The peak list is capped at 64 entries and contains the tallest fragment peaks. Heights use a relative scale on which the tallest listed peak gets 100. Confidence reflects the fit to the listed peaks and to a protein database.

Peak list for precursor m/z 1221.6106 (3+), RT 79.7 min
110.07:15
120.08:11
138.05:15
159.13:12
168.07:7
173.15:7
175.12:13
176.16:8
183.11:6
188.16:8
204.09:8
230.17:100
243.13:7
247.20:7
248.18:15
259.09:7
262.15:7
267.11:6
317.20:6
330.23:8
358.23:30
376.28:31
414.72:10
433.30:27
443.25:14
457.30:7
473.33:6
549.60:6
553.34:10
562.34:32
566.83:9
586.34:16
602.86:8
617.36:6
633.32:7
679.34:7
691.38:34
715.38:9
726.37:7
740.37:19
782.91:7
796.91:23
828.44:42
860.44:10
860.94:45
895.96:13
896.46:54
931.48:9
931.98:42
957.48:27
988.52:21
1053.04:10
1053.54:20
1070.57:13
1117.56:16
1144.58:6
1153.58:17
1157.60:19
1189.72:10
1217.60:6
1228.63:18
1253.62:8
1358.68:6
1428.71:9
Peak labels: 376.28 = y1, 433.30 = y2, 562.34 = y3, 691.38 = y4, 828.44 = y5, 414.72 = y5^2+, 957.48 = y6, 1070.57 = y7, 1157.60 = y8, 1228.63 = y9, 679.34 = y10^2+, 1428.71 = y11, 358.23 = b1, 457.30 = b2, 586.34 = b3, 1053.54 = b14^2+, 1153.58 = b16^2+, 1253.62 = b18^2+, 1144.58 = b16-H2O^2+, 330.23 = a1, 110.07 = imm(H), 230.17 = whole tag
Peptide call: [+229.1629]-QVEQEK[+229.1629]C[+47.9847]ELQAALEEAEASLEHEEGK[+229.1629] [40%]; [+229.1629]-QVEQEK[+229.1629]C[+47.9847]EIQAALEEAEASLEHEEGK[+229.1629] [40%]
Leucine and isoleucine cannot be told apart here.
Measured neutral mass: 3661.810 Da

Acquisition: The biological source of the sample is Mus musculus. The sample: strain: C57BL/6J; material: quadriceps muscle; extract: TiO2 phosphopeptide enrichment (acetyl-lysine flow-through); sex: male; mixed groups: young, aged, aged + Corylin, pooled reference. Proteins were subjected to digestion with trypsin. Data acquired on Orbitrap Fusion Lumos.